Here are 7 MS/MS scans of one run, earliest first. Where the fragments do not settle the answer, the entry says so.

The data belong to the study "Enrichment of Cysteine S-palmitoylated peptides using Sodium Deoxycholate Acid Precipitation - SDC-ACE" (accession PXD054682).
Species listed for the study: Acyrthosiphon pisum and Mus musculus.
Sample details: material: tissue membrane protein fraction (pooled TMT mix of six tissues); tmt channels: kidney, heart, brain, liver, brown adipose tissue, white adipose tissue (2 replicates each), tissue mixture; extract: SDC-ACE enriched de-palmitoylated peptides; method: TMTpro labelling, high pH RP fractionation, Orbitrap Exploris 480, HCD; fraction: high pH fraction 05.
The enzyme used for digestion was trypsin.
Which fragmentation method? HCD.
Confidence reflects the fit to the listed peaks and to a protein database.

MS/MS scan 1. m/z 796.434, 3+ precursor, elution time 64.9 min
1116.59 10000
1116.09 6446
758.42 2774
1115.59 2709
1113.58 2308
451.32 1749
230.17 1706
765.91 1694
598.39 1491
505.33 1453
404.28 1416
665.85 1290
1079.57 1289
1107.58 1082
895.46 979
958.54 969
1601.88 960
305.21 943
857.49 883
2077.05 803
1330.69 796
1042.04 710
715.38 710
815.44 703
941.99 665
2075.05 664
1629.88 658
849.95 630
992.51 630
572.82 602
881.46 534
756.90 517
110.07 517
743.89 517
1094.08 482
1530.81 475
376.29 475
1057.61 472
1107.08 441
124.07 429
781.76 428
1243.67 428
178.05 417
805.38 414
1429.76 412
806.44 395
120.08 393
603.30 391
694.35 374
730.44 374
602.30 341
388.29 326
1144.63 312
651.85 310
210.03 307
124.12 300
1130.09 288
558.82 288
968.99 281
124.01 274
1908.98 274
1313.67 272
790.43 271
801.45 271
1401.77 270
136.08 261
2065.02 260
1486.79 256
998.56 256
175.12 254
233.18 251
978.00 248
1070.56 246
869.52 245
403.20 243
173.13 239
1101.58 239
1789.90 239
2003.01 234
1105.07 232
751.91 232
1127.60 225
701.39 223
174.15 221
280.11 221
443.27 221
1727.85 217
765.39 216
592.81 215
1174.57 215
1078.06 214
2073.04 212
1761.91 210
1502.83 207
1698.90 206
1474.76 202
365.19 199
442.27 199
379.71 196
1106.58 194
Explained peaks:
mz,ion
120.08,Imm-F
305.21,whole tag
376.29,a_1
379.71,y_3²⁺
404.28,b_1
451.32,y_1
505.33,b_2
572.82,b_7²⁺
592.81,b_8-NH3²⁺
598.39,y_2
665.85,b_9²⁺
715.38,b_10²⁺
730.44,b_4
756.90,b_11-H2O²⁺
758.42,y_3
765.91,b_11²⁺
790.43,precursor-H2O³⁺
806.44,b_12-H2O²⁺
815.44,b_12²⁺
857.49,y_4
869.52,b_5-NH3
895.46,b_13²⁺
941.99,y_13²⁺
958.54,y_5
968.99,b_14²⁺
992.51,y_14²⁺
998.56,b_6-NH3
1057.61,y_6
1127.60,b_7-NH3
1144.63,b_7
1243.67,y_8
1313.67,b_9-NH3
1330.69,b_9
1401.77,a_10
1429.76,b_10
1530.81,b_11
1601.88,a_12
1629.88,b_12
1761.91,a_13
1789.90,b_13
Sequence: (tmtpro)-VTPQREEGEVTVC(cam)FK(tmtpro) - 0.99

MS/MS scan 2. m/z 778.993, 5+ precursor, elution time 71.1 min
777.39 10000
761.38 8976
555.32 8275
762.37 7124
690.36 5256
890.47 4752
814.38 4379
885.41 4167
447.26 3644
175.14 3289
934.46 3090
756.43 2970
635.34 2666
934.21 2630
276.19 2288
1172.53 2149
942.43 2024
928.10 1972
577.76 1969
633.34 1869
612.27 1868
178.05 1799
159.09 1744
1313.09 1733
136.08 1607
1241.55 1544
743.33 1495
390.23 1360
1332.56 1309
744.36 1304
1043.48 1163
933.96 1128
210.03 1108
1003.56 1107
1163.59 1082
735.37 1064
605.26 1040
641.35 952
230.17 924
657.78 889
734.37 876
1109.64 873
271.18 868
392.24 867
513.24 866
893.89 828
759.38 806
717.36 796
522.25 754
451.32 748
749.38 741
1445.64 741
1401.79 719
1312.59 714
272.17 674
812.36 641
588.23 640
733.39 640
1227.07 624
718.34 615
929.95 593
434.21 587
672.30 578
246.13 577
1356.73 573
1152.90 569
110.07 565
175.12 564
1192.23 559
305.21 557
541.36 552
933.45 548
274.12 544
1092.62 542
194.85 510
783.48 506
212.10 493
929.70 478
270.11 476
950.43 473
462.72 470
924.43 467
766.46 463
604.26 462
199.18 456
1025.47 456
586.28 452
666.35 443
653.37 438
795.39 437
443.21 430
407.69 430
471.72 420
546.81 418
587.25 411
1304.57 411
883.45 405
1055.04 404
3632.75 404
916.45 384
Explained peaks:
mz,ion
136.08,Imm-Y
175.12,y_1
270.11,int GDP
271.18,y_4²⁺
272.17,y_2
305.21,whole tag
392.24,y_6²⁺
541.36,y_4
546.81,y_9-NH3²⁺
555.32,y_9²⁺
612.27,b_7-NH3²⁺
641.35,y_11²⁺
653.37,y_5-NH3
666.35,b_3
766.46,y_6-NH3
783.48,y_6
795.39,b_4
812.36,b_10²⁺
893.89,b_11²⁺
924.43,b_5
928.10,b_17³⁺
950.43,b_12²⁺
1092.62,y_9-NH3
1109.64,y_9
Sequence: (tmtpro)-MTEEEC(cam)RGYYYIYK(tmtpro)DGDPTQIELRPR - 0.90

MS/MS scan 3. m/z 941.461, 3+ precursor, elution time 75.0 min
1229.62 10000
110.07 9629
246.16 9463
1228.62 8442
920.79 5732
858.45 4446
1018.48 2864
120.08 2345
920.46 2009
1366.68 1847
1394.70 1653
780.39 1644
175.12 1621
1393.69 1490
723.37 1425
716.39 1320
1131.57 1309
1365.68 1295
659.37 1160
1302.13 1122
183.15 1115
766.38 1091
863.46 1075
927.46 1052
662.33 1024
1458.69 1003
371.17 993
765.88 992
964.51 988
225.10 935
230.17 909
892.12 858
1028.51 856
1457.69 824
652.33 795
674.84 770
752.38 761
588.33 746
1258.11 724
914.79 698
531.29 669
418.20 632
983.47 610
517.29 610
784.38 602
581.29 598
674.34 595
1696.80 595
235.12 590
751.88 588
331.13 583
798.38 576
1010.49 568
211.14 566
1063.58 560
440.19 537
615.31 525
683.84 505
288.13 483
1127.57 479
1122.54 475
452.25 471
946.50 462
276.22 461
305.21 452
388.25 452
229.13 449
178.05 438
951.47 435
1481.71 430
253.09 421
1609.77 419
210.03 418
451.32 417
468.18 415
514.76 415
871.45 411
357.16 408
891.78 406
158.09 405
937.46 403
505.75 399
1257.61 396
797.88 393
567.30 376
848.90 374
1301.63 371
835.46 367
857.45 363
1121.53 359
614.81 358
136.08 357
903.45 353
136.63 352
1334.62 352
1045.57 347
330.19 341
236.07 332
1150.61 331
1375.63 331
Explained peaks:
mz,ion
110.07,Imm-H
120.08,Imm-F
158.09,y_1-NH3
175.12,y_1
183.15,int PI-CO
211.14,int PI
225.10,int DH-CO
229.13,y_2-NH3
235.12,int HP
246.16,y_2
253.09,int DH
305.21,whole tag
331.13,int SGAD
357.16,int C(cam)PV
371.17,int PIC(cam)
418.20,y_4
452.25,b_1
517.29,b_2-CH4SO
531.29,y_5
567.30,int PIC(cam)PV
581.29,b_2
588.33,b_3-CH4SO
614.81,y_11²⁺
615.31,y_11²⁺ 13C
652.33,b_3
659.37,b_4-CH4SO
662.33,y_6
674.34,y_12-H2O²⁺
674.84,y_12-H2O²⁺ 13C
716.39,b_5-CH4SO
723.37,b_4
780.39,b_5
797.88,b_13²⁺
798.38,b_13²⁺ 13C
858.45,y_8
863.46,b_6-CH4SO
927.46,b_6
964.51,b_7-CH4SO
1010.49,b_7-H2O
1018.48,y_9
1028.51,b_7
1063.58,b_8-CH4SO
1121.53,y_22²⁺
1127.57,b_8
1131.57,y_10
1150.61,b_9-CH4SO
1228.62,y_11
1229.62,y_11 13C
1365.68,y_12
1366.68,y_12 13C
1393.69,b_12-CH4SO
1394.70,b_12-CH4SO 13C
1457.69,b_12
1458.69,b_12 13C
Sequence: (tmtpro)-M(ox)EAAGFTVSGADHPIC(cam)PVMLGDAR - 0.99

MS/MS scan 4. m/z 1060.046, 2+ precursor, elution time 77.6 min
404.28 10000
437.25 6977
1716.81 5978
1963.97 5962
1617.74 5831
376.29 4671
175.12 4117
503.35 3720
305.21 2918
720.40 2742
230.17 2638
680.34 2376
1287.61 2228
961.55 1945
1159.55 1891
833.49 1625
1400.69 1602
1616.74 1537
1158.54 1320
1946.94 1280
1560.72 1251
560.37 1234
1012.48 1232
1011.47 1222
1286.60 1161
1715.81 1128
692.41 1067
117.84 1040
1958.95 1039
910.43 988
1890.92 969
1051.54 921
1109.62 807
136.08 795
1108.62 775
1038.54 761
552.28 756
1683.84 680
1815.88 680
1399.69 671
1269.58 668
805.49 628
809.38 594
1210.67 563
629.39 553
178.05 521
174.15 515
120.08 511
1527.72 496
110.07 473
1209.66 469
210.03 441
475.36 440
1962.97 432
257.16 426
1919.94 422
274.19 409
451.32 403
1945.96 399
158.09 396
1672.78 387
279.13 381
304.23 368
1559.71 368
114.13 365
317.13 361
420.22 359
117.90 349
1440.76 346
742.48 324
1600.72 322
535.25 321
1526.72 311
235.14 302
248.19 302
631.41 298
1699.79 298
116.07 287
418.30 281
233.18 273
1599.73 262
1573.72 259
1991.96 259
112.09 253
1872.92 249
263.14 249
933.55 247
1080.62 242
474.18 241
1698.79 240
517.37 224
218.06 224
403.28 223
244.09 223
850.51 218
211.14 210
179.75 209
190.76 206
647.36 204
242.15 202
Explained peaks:
mz,ion
112.09,Imm-R-NH3
120.08,Imm-F
136.08,Imm-Y
158.09,y_1-NH3
175.12,y_1
218.06,int GC(cam)
235.14,int YV-CO
242.15,int IQ
244.09,int QD
257.16,y_2-NH3
263.14,int YV
274.19,y_2
305.21,whole tag
317.13,int VGC(cam)
376.29,a_1
404.28,b_1
420.22,y_3-NH3
437.25,y_3
474.18,int TEQD
475.36,a_2
503.35,b_2
535.25,y_4-NH3
552.28,y_4
560.37,b_3
680.34,y_5
692.41,a_4
720.40,b_4
805.49,a_5
809.38,y_6
833.49,b_5
910.43,y_7
933.55,a_6
961.55,b_6
1011.47,y_8
1012.48,y_8 13C
1080.62,a_7
1108.62,b_7
1109.62,b_7 13C
1158.54,y_9
1159.55,y_9 13C
1209.66,b_8
1210.67,b_8 13C
1269.58,y_10-NH3
1286.60,y_10
1399.69,y_11
1559.71,y_12
1616.74,y_13
1698.79,y_14-NH3
1699.79,y_14-NH3 13C
1715.81,y_14
Sequence: (tmtpro)-VVGC(cam)IQFTTEQDYVR - 0.99

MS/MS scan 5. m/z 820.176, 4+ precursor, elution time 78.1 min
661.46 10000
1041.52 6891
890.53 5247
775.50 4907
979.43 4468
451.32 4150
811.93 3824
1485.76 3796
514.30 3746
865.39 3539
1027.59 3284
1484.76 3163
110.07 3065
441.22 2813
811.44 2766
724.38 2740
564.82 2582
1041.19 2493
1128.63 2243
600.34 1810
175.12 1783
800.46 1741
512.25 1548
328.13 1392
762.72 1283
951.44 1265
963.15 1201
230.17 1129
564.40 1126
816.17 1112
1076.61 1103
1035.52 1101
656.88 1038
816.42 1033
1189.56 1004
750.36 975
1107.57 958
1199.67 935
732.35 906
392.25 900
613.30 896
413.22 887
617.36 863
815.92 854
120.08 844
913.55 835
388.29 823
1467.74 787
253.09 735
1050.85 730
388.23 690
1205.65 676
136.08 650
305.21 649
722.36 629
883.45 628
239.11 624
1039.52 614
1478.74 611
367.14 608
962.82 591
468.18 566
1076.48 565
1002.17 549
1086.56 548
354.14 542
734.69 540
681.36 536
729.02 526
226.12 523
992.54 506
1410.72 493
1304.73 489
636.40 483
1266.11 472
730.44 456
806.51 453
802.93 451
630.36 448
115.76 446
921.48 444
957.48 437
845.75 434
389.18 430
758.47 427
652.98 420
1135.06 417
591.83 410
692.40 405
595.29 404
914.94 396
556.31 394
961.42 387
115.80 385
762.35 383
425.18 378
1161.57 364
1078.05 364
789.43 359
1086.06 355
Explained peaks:
mz,ion
110.07,Imm-H
120.08,Imm-F
136.08,Imm-Y
175.12,y_1
305.21,whole tag
388.23,y_3
392.25,b_1
617.36,b_3
630.36,y_5
681.36,y_16³⁺
722.36,y_23⁴⁺
724.38,y_17³⁺
730.44,b_4
734.69,b_15³⁺
762.72,y_18³⁺
800.46,y_7
815.92,precursor-NH3⁴⁺
816.17,precursor-NH3⁴⁺ 13C
816.42,precursor-NH3⁴⁺ 13C2
845.75,b_18³⁺
883.45,b_19³⁺
913.55,y_8
914.94,b_12-NH3²⁺
962.82,y_23³⁺
963.15,y_23³⁺ 13C
992.54,b_6
1002.17,b_22³⁺
1076.61,y_9
1086.06,y_17²⁺
1086.56,y_17²⁺ 13C
1107.57,b_7
1135.06,y_18-NH3²⁺
1205.65,y_10
1266.11,y_20-NH3²⁺
1304.73,y_11
Sequence: (tmtpro)-SPQIFDDERC(cam)RHQVEYLGLLENVR - 0.99

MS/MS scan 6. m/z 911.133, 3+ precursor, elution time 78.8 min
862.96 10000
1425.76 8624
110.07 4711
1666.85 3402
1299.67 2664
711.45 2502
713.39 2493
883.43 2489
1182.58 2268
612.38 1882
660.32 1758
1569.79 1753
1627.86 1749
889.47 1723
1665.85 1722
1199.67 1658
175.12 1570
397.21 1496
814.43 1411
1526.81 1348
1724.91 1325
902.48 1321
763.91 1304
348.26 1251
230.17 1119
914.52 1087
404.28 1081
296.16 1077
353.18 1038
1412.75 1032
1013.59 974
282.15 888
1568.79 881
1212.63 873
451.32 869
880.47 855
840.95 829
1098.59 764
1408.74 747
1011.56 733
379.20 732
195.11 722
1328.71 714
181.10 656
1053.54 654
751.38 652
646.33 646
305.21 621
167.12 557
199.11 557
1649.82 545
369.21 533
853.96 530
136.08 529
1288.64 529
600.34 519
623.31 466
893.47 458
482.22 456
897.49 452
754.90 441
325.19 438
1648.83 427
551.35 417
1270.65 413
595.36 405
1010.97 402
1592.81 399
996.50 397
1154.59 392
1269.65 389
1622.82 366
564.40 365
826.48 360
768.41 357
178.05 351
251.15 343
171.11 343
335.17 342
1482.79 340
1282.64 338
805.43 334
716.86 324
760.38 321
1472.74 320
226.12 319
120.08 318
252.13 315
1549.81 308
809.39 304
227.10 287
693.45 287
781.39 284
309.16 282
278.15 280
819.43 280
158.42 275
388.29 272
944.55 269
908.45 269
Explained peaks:
mz,ion
110.07,Imm-H
120.08,Imm-F
175.12,y_1
305.21,whole tag
325.19,int VPQ
404.28,b_1
551.35,b_2
595.36,y_5-NH3
612.38,y_5
660.32,b_9²⁺
711.45,y_6
716.86,b_10²⁺
751.38,b_11-H2O²⁺
760.38,b_11²⁺
768.41,b_4
826.48,y_7
883.43,b_5
1010.97,b_16²⁺
1011.56,y_9
1053.54,b_7
1098.59,y_10
1154.59,a_8
1182.58,b_8
1212.63,y_11
1282.64,y_12-NH3
1299.67,y_12
1412.75,y_13
1549.81,y_14
Sequence: (tmtpro)-VFGC(cam)DLGEHLSNSGQDVPQVLR - 0.99

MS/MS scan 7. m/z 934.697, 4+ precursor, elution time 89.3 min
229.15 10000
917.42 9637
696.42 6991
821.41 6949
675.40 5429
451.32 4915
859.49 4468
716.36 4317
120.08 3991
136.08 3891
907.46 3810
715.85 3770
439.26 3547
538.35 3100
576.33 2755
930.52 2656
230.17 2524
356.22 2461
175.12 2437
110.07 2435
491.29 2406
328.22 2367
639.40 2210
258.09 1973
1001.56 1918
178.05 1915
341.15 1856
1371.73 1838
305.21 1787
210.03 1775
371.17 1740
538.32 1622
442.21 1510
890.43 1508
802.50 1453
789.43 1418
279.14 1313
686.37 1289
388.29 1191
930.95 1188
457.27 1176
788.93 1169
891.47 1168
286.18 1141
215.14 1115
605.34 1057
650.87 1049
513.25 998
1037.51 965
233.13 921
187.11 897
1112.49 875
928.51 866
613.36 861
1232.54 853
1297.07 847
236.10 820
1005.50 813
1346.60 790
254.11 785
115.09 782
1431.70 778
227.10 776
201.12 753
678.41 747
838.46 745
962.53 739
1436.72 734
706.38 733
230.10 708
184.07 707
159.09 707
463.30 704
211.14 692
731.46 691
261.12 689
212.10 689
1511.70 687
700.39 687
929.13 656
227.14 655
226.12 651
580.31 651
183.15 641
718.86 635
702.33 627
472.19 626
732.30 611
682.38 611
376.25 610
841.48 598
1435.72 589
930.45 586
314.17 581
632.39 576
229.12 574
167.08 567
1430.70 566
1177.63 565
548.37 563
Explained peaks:
mz,ion
120.08,Imm-F
136.08,Imm-Y
159.09,Imm-W
175.12,y_1
305.21,whole tag
376.25,b_1
576.33,b_3
675.40,b_4
715.85,y_10²⁺
716.36,y_10²⁺ 13C
841.48,b_6-H2O
859.49,b_6
928.51,b_7-H2O
930.45,y_15²⁺
930.95,y_15²⁺ 13C
1005.50,y_7-H2O
1430.70,y_10
1431.70,y_10 13C
Sequence: (tmtpro)-AAEVPSSVVEDC(cam)DNVVTGGDPFYDRFPWFR - 0.60